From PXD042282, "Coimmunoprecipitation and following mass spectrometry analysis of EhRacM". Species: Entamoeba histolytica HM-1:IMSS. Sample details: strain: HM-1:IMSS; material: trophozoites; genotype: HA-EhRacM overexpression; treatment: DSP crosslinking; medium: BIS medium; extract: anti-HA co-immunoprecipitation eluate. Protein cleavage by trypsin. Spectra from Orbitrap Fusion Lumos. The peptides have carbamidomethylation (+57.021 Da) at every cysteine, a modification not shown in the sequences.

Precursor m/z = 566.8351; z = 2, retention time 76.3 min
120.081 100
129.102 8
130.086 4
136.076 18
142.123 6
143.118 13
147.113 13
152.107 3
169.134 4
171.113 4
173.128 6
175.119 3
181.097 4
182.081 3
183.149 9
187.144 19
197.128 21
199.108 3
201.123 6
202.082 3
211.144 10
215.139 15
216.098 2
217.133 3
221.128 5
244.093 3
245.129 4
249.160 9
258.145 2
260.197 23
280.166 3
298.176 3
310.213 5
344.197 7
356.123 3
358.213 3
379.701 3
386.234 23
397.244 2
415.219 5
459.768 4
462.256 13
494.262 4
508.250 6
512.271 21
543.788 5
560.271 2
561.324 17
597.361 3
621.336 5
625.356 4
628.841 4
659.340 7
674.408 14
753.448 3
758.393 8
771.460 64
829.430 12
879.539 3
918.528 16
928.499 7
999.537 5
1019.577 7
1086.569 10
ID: LTFPLVSDIK, probability 0.99
Error: +1.5 ppm
Matched intensity: 70%
Cleavages seen: 8 of 9
Peak identities:
120.08 imm F
771.46 y7
260.20 y2
386.23 y7++
197.13 b2-H2O
512.27 internal PLVSD
187.14 a2
561.32 y5
918.53 y8
215.14 b2
674.41 y6
462.26 y4
147.11 y1
211.14 internal PL
183.15 internal PL-CO
129.10 y1-H2O
344.20 b3-H2O
1019.58 y9
310.21 internal PLV
415.22 internal LVSD
245.13 internal FP
459.77 y8++
625.36 internal PLVSDI
130.09 y1-NH3
358.21 internal FPL
217.13 internal FP-CO
753.45 y7-H2O
397.24 internal PLVS
Apparently also in the isolation window: LSNEGLSAVAHLFGER (3+), giving y1 175.12, b2 201.12, y4 508.25, y5 621.34, y6 758.39, y7 829.43, y8 928.50, y9 999.54, y10 1086.57